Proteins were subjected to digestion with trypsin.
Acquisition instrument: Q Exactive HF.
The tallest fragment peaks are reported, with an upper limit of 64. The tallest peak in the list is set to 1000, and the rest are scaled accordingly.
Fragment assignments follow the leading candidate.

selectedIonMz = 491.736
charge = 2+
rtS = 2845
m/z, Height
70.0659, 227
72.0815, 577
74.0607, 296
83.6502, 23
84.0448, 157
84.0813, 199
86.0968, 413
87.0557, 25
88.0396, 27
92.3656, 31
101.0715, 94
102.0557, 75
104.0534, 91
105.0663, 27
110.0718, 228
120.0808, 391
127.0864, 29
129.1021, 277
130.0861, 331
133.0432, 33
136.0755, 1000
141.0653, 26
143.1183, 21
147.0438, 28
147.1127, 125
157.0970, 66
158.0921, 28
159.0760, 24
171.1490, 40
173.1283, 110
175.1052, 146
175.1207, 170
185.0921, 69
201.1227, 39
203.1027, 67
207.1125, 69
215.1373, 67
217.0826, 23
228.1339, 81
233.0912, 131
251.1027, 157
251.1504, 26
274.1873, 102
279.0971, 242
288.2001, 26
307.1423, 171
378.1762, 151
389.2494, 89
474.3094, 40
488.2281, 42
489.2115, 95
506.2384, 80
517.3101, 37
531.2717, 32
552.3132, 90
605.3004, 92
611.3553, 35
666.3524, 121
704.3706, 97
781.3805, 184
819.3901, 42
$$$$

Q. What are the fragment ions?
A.
147.1127 y1+
307.1423 y2+
378.1762 y3+
506.2384 y4+
704.3706 y6+
819.3901 y7+
279.0971 b2+
605.3004 b5+
129.1021 y1-H2O+
130.0861 y1-NH3+
488.2281 y4-H2O+
489.2115 y4-NH3+
251.1027 a2+
228.1339 int VQ
72.0815 imm(V)
84.0448 imm(Q-NH3)
84.0813 imm(K-NH3)
88.0396 imm(D)
101.0715 imm(Q)
133.0432 imm(C(cam))
136.0755 imm(Y)

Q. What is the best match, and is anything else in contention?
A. YDVVQAC[+57.0215]K
Certainty: 99%
Probable second peptide in the scan: TTDNYTLR/2 at m/z 492.24, with b2+ 203.1027, y2+ 288.2001, y3+ 389.2494, y4+ 552.3132, y5+ 666.3524, y6+ 781.3805